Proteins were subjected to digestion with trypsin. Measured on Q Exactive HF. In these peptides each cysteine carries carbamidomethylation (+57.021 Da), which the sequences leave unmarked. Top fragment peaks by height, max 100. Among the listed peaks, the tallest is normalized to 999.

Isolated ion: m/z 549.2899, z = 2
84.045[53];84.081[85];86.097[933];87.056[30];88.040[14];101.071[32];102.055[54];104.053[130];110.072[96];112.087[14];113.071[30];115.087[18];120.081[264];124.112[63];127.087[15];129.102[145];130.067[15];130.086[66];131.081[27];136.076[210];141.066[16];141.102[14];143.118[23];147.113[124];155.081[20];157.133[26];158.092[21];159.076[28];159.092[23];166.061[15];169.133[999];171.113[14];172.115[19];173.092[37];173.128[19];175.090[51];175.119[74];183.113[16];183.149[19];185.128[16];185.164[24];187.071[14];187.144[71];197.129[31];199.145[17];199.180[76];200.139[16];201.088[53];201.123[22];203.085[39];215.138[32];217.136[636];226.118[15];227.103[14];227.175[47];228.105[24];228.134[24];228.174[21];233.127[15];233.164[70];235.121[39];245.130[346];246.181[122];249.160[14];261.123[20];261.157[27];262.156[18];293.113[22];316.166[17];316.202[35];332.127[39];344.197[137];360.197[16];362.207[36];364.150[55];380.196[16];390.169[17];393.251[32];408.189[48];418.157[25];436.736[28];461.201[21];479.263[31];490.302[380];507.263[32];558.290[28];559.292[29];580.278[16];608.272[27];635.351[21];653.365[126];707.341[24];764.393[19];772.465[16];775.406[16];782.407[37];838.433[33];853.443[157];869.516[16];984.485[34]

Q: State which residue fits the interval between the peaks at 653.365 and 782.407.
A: Spacing 129.042 -> glutamate (E), residue mass 129.043.

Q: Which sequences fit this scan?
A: LMAEYPFVK
P(correct): 99%

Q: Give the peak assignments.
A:
86.097  immonium L/I
217.136  a2
490.302  y4
245.130  b2
120.081  immonium F
136.076  immonium Y
853.443  y7
129.102  y1-H2O
344.197  int(PFV)
104.053  immonium M
653.365  y5
147.113  y1
246.181  y2
84.081  immonium K-NH3
130.086  y1-NH3
364.150  int(AEY)
102.055  immonium E
84.045  immonium E-H2O
201.088  int(AE)
175.090  int(MA-CO)
408.189  int(YPF)
203.085  int(MA)
332.127  int(MAE)
782.407  y6
173.092  int(AE-CO)
984.485  y8
393.251  y3
608.272  b5
293.113  int(EY)
461.201  int(AEYP)
261.123  int(YP)
764.393  y6-H2O
316.166  b3
580.278  a5
233.127  int(YP-CO)

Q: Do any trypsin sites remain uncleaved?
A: None were missed.

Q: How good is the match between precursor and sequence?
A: Theory gives m/z 549.2886; the error is then +2.3 ppm.